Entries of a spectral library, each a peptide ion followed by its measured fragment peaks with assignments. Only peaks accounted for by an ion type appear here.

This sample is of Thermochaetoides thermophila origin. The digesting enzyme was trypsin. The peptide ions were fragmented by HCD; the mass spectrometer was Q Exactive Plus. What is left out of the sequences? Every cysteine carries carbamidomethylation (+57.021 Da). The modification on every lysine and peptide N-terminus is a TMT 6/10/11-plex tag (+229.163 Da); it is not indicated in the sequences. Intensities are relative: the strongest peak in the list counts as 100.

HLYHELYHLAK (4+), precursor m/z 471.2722
110.071 [78] (immonium H) / 136.075 [22] (immonium Y) / 230.170 [15] (cleaved tag) / 267.108 [6] (int. HE) / 273.134 [6] (int. YH-CO) / 301.128 [5] (int. YH) / 339.233 [5] (a1) / 349.231 [7] (y4^2) /
367.228 [30] (b1) / 376.275 [34] (y1) / 390.720 [13] (b4^2) / 413.905 [5] (y8^3) / 447.312 [100] (y2) / 455.241 [55] (b5^2) / 480.312 [29] (b2) / 511.783 [39] (b6^2) /
543.255 [8] (int. LYHE) / 551.825 [4] (y7^2) / 560.396 [38] (y3) / 593.315 [13] (b7^2) / 620.354 [9] (y8^2) / 643.375 [27] (b3) / 661.845 [5] (b8^2) / 697.455 [9] (y4) /
780.434 [5] (b4) / 860.517 [5] (y5) / 909.475 [5] (b5) / 1022.560 [7] (b6) / 1185.622 [8] (b7)
Confidence in the match: 0.99

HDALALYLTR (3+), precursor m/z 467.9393
136.075 [60] (immonium Y) / 157.133 [9] (int. AL-CO) / 175.118 [20] (y1) / 184.118 [8] (b1^2) / 185.128 [5] (int. AL) / 230.170 [16] (cleaved tag) / 241.631 [49] (b2^2) / 259.139 [12] (y2-NH3) /
276.166 [12] (y2) / 277.150 [53] (b3^2) / 333.691 [16] (b4^2) / 367.228 [16] (b1) / 369.210 [6] (b5^2) / 372.223 [7] (y3-NH3) / 389.249 [32] (y3) / 482.255 [57] (b2) /
525.298 [6] (a3) / 535.285 [6] (b3-H2O) / 552.314 [79] (y4) / 553.289 [100] (b3) / 638.381 [9] (a4) / 665.397 [56] (y5) / 666.375 [39] (b4) / 736.434 [60] (y6) /
737.417 [49] (b5) / 849.517 [9] (y7)
Confidence in the match: 0.99

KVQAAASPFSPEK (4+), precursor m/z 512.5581
120.080 [4] (immonium F) / 157.097 [3] (int. SP-CO) / 185.092 [3] (int. SP) / 217.133 [5] (int. PF-CO) / 230.170 [12] (cleaved tag) / 245.128 [3] (int. PF) / 301.688 [36] (y3^2) / 332.160 [6] (int. SPF) /
345.203 [4] (y4^2) / 376.275 [37] (y1) / 407.779 [4] (b3^2) / 443.298 [14] (b4^2) / 478.817 [25] (b5^2) / 487.306 [6] (y2-H2O) / 505.317 [34] (y2) / 514.335 [40] (b6^2) /
548.846 [49] (b7-H2O^2) / 557.851 [100] (b7^2) / 602.370 [50] (y3) / 606.380 [3] (b8^2) / 679.912 [16] (b9^2) / 689.402 [16] (y4) / 723.428 [3] (b10^2) / 723.926 [3] (b10^2 iso1) /
1027.662 [4] (b6) / 1114.696 [6] (b7)
Confidence in the match: 0.99

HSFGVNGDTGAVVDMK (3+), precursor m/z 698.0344
230.170 [20] (cleaved tag) / 329.678 [9] (b4^2) / 367.228 [10] (b1) / 376.275 [29] (y1) / 436.233 [14] (b6^2) / 454.260 [9] (b2) / 464.744 [11] (b7^2) / 507.315 [64] (y2) /
513.746 [10] (b8-NH3^2) / 522.258 [36] (b8^2) / 563.776 [25] (b9-H2O^2) / 572.782 [17] (b9^2) / 592.287 [49] (b10-H2O^2) / 601.289 [44] (b10^2) / 622.342 [87] (y3) / 627.807 [7] (b11-H2O^2) /
636.811 [21] (b11^2) / 658.349 [25] (b4) / 721.410 [100] (y4) / 729.423 [10] (a5) / 757.419 [34] (b5) / 820.480 [36] (y5) / 871.461 [15] (b6) / 891.520 [10] (y6) /
928.481 [8] (b7) / 948.538 [16] (y7) / 1043.509 [17] (b8) / 1049.586 [6] (y8) / 1201.580 [6] (b10) / 1272.614 [13] (b11)
Confidence in the match: 0.99

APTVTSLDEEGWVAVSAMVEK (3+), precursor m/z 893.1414
159.091 [98] (immonium W) / 230.169 [15] (cleaved tag) / 244.107 [9] (int. GW) / 245.076 [10] (int. DE) / 301.206 [10] (b1) / 376.274 [43] (y1) / 431.138 [7] (int. DEEG) / 505.317 [61] (y2) /
598.374 [28] (b4) / 604.385 [47] (y3) / 699.422 [27] (b5) / 735.427 [57] (y4) / 768.446 [10] (b6-H2O) / 786.456 [22] (b6) / 806.462 [44] (y5) / 881.531 [7] (b7-H2O) /
899.537 [33] (b7) / 992.562 [34] (y7) / 1014.563 [32] (b8) / 1045.585 [9] (y8-H2O) / 1063.598 [49] (y8) / 1143.605 [20] (b9) / 1162.663 [17] (y9) / 1272.648 [25] (b10) /
1329.669 [100] (b11) / 1515.742 [8] (b12)
Confidence in the match: 0.98

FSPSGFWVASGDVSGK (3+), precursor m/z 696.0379
120.080 [19] (immonium F) / 159.091 [65] (immonium W) / 230.170 [13] (cleaved tag) / 260.087 [7] (int. SGD) / 331.124 [6] (int. ASGD) / 376.275 [21] (y1) / 433.296 [37] (y2) / 464.270 [10] (b2) /
520.328 [80] (y3) / 619.396 [22] (y4) / 648.355 [5] (b4) / 677.381 [11] (a5) / 705.376 [28] (b5) / 734.424 [16] (y5) / 791.445 [29] (y6) / 824.449 [17] (a6) /
825.446 [17] (a6 iso1) / 852.444 [100] (b6) / 878.477 [30] (y7) / 931.502 [5] (y8-H2O) / 949.514 [25] (y8) / 1010.530 [10] (a7) / 1038.523 [40] (b7) / 1137.590 [12] (b8)
Confidence in the match: 0.99